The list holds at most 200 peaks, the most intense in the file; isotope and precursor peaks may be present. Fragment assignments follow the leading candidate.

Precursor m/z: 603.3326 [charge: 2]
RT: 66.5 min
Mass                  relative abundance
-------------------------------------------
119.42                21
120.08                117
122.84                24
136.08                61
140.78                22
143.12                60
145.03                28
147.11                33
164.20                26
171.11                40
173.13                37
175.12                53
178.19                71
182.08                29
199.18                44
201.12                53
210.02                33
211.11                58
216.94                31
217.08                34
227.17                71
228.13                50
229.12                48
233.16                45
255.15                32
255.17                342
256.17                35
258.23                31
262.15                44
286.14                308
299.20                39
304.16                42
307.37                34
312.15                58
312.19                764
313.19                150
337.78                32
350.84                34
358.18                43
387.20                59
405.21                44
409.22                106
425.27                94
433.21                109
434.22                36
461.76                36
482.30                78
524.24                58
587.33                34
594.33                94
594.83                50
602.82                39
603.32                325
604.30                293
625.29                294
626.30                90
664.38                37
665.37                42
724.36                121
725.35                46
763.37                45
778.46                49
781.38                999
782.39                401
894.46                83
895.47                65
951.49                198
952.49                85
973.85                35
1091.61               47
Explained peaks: 120.08 is Imm-F, 143.12 is int. LG-CO, 171.11 is int. LG, 173.13 is int. VT-CO, 175.12 is y(1), 201.12 is int. VT, 217.08 is int. TD, 227.17 is a(2), 228.13 is int. GLG, 255.17 is b(2), 256.17 is b(2) isotope, 262.15 is y(2), 312.19 is b(3), 313.19 is b(3) isotope, 409.22 is y(3), 425.27 is b(4), 482.30 is b(5), 524.24 is y(4), 594.33 is prec-H2O++, 594.83 is prec-H2O++ isotope, 625.29 is y(5), 626.30 is y(5) isotope, 724.36 is y(6), 763.37 is y(7)-H2O, 781.38 is y(7), 782.39 is y(7) isotope, 894.46 is y(8), 895.47 is y(8) isotope, 951.49 is y(9), 952.49 is y(9) isotope
ID: (fo)-LLGLGVTDFSR
Probability: 0.90
Other contenders: -
PTMs: formylation on the N-terminus
Elemental formula: C54H88N14O17
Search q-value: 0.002
Measured neutral mass: 1204.651 Da

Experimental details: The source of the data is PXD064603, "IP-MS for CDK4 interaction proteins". The sample under study is from Homo sapiens. Recorded for this sample: strain: HEK-293T; material: cells; genotype: Flag-CDK4 overexpression; treatment: anti-Flag immunoprecipitation; time: 48 h after transfection; extract: Flag M2-agarose pull-down, SDS-PAGE. Peptides were produced with trypsin as the protease. Instrument used: Orbitrap Fusion Lumos. Fragmentation used: HCD.